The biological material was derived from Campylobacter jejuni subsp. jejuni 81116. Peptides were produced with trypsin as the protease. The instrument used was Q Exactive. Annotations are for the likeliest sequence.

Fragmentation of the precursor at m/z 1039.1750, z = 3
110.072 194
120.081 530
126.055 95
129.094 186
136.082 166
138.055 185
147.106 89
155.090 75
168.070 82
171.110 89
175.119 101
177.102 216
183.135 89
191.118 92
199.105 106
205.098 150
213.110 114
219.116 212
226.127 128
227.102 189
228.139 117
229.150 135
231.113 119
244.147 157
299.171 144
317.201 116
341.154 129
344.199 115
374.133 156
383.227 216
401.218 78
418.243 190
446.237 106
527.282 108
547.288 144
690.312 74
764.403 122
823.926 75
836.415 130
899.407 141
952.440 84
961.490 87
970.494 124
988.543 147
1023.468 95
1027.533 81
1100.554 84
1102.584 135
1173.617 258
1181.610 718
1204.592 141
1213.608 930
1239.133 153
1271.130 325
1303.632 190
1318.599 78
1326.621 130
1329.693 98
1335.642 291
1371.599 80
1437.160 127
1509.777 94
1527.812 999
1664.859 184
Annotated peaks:
110.072: immonium H
120.081: immonium F
175.119: y(1)
177.102: int GF-CO
205.098: int GF
227.102: int PE
299.171: b(4)
418.243: a(5)
446.237: b(5)
547.288: y(5)
690.312: b(7)
764.403: y(16)++
823.926: y(17)-H2O++
961.490: y(19)-H2O++
970.494: y(19)++
988.543: y(10)
1100.554: y(21)++
1102.584: y(11)
1173.617: y(12)
1181.610: y(23)-CH4SO++
1204.592: y(23)-H2O++
1213.608: y(23)++
1271.130: y(24)++
1326.621: b(26)-H2O++
1329.693: y(14)
1335.642: b(26)++
1509.777: y(16)-H2O
1527.812: y(16)
1664.859: y(17)
Ranking:
- AGLGFEDPEM[+15.9949]IQFHPTGVANGGTLITEAAR | 0.99
Modifications: oxidation on M10 | Elemental formula: C136H211N37O45S | Precursor error: -1.6 ppm | Explained intensity: 62% | Bond coverage: 15 of 29 | Neutral mass: 3114.503 Da | Order taken from the database: A1-G4, P8-E9, M10-I11, Q12-F13, P15-T16, G17-V18, G21-I25, E27-A29